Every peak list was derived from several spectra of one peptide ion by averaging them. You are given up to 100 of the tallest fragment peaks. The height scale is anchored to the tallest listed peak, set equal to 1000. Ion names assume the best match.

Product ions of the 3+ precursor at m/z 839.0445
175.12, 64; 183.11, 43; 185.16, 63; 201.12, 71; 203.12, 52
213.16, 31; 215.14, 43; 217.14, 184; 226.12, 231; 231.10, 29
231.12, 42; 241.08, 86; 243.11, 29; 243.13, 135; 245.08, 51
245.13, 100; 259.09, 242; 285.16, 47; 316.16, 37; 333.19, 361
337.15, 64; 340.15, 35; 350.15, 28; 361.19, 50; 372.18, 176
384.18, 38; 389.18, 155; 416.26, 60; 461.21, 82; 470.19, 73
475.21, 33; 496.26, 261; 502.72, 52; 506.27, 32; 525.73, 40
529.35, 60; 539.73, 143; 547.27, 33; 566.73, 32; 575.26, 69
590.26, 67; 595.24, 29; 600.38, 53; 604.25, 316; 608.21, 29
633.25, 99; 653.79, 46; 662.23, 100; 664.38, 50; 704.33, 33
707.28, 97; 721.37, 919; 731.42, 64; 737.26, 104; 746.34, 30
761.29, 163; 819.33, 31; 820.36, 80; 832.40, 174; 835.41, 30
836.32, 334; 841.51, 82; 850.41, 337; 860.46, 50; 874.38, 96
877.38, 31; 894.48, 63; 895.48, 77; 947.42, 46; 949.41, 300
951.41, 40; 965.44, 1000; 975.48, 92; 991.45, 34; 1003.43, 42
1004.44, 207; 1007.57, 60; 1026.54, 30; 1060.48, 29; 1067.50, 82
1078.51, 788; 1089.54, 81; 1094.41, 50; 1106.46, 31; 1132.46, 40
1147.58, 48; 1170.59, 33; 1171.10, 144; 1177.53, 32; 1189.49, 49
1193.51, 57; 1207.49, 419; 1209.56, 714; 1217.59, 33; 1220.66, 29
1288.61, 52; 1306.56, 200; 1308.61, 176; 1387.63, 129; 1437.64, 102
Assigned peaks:
int(VI-CO): 185.16
int(VM-CO): 203.12
int(VI): 213.16
int(IE-CO): 215.14
int(ML-CO): 217.14
int(PQ): 226.12
int(EE-CO): 231.10
int(VM): 231.12
int(EE-H2O): 241.08
int(IE): 243.13
int(DE): 245.08
int(ML): 245.13
int(EE): 259.09
y2-NH3: 316.16
y2: 333.19
int(YW): 350.15
y5++: 361.19
int(IEE): 372.18
int(PQY): 389.18
int(DEPQ): 470.19
y3: 496.26
int(PQYW): 575.26
y5: 721.37
b5: 737.26
y6-H2O: 832.40
b6: 836.32
y6: 850.41
y7-H2O: 947.42
b7: 949.41
y7: 965.44
y8: 1078.51
y17-NH3++: 1177.53
b9-H2O: 1189.49
b9: 1207.49
y9: 1209.56
b10: 1306.56
Sequence: SGC[Glutathione]LAVIEEVMLDEPQYWK (99%)
PTMs: glutathionylation on C3
Theoretical neutral mass: 2514.1117 Da
Explained intensity: 65%
Bonds covered: 11 of 18
From protein: D-tagatose-1,6-bisphosphate aldolase subunit GatZ (gatZ, P0C8J8)
Organism: Escherichia coli

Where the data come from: Organism of origin: Escherichia coli. The technique used to fragment the peptides was HCD.